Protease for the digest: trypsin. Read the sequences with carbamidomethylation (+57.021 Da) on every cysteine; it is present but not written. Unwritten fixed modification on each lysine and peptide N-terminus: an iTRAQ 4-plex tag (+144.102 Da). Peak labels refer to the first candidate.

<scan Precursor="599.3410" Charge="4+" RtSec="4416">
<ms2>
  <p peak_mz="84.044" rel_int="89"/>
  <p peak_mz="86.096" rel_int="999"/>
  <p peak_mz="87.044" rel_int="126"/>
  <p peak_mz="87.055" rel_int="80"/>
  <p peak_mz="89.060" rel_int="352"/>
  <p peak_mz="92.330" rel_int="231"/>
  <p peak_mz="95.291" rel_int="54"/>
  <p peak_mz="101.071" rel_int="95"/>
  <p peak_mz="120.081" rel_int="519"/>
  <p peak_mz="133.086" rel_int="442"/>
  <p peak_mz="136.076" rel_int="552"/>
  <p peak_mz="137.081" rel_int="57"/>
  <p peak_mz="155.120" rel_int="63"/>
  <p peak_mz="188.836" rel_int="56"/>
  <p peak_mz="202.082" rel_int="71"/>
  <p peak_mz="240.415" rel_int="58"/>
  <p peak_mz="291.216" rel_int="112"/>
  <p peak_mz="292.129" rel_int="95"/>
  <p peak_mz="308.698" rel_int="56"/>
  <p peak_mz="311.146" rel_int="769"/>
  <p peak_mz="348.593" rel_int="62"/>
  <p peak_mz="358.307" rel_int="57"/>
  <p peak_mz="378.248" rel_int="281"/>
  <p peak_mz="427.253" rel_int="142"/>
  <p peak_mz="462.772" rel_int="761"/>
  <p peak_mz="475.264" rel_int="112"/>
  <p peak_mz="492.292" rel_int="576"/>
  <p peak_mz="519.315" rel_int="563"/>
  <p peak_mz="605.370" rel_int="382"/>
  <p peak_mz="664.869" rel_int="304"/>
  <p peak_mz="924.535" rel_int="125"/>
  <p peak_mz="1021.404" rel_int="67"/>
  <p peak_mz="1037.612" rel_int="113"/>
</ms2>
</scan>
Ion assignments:
m/z 84.044: imm. E-H2O
m/z 86.096: imm. L/I
m/z 87.055: imm. N
m/z 101.071: imm. Q
m/z 120.081: imm. F
m/z 136.076: imm. Y
m/z 202.082: int SN
m/z 291.216: y1
m/z 292.129: int YQ
m/z 378.248: y2
m/z 427.253: b6^2
m/z 462.772: b7^2
m/z 475.264: y3-NH3
m/z 492.292: y3
m/z 519.315: b8^2
m/z 605.370: y4
m/z 664.869: b10^2
m/z 924.535: b7
m/z 1037.612: b8
Candidates:
* RPVVEQALYQFSNLLNSK, fairly high, 90%
Modified residues: only the fixed ones; Formula: C103[13C]6H176N28[15N]2O30; Monoisotopic mass: 2393.3311 Da; Precursor error: +1.6 ppm; Explained intensity: 71%; Bonds covered: 8 of 17; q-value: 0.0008; Observed mass: 2393.335 Da; Order not shown by the fragments: R1-Q6, Y9-Q10, F11-L14